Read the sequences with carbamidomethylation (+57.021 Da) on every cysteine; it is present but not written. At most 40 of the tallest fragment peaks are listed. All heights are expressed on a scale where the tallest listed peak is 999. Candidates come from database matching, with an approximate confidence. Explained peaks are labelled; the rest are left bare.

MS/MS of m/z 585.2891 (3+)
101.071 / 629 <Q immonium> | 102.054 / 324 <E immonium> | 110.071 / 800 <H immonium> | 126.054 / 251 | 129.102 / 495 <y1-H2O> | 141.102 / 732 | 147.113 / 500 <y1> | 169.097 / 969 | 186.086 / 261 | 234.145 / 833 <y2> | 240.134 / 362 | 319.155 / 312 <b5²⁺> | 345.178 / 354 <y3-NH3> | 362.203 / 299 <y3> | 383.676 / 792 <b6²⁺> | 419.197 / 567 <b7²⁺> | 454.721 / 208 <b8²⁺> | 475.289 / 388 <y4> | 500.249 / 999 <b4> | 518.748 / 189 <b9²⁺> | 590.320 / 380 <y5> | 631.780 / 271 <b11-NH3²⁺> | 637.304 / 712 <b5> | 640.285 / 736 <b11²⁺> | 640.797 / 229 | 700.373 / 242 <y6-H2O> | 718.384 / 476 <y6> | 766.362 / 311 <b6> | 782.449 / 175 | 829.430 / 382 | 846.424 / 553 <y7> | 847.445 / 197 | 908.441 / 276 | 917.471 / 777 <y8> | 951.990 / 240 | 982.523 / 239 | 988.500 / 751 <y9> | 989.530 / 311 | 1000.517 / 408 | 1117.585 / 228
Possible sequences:
- [+42.0106]-RTAEHEAAQQDLQSK	99%
Error: +3.6 ppm
Intensity explained: 71%
From protein: Kinectin (KTN1, Q86UP2)
Organism: Homo sapiens
Precursor neutral mass: 1752.845 Da

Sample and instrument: The sample analysed here came from Homo sapiens. The proteins had been digested by trypsin. The fragmentation method was HCD.